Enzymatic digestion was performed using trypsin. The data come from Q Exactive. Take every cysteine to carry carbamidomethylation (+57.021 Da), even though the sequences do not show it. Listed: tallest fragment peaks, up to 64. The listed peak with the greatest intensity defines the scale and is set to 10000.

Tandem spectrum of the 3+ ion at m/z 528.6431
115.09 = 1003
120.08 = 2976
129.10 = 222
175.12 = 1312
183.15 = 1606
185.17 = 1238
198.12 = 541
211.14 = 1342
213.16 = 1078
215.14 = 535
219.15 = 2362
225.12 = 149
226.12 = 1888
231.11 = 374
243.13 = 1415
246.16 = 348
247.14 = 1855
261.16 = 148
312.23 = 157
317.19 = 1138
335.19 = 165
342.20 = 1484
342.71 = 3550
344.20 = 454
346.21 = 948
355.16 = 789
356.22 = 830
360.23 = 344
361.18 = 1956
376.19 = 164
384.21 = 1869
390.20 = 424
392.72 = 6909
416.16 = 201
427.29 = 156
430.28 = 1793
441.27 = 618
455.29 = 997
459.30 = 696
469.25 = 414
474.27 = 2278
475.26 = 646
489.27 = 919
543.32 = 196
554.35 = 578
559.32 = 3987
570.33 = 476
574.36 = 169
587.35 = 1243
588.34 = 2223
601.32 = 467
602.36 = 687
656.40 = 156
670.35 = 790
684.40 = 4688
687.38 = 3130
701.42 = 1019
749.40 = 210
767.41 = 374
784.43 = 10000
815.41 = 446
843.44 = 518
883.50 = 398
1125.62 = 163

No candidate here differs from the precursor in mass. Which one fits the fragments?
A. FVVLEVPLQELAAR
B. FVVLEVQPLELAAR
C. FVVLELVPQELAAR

Chosen: C (FVVLELVPQELAAR). Match counts for b and y ions: 12 for A, 10 for B and 16 for C.

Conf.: very high, 99%
Fragment ions: immonium F 120.08 | y1 175.12 | internal-VL-CO 185.17 | internal-PQ-CO 198.12 | internal-VL 213.16 | internal-LE-CO 215.14 | a2 219.15 | internal-LE-H2O 225.12 | internal-PQ 226.12 | internal-LE 243.13 | y2 246.16 | b2 247.14 | internal-VVL 312.23 | y3 317.19 | y6-H2O++ 335.19 | internal-VLE 342.20 | y6++ 344.20 | b3 346.21 | internal-PQE 355.16 | internal-LEL 356.22 | y7-NH3++ 384.21 | y7++ 392.72 | y4 430.28 | internal-VVLE 441.27 | internal-VLEL 455.29 | b4 459.30 | y5 559.32 | b5-H2O 570.33 | b5 588.34 | y6-NH3 670.35 | y6 687.38 | b6 701.42 | y7-NH3 767.41 | y7 784.43 | y8 883.50 | y10 1125.62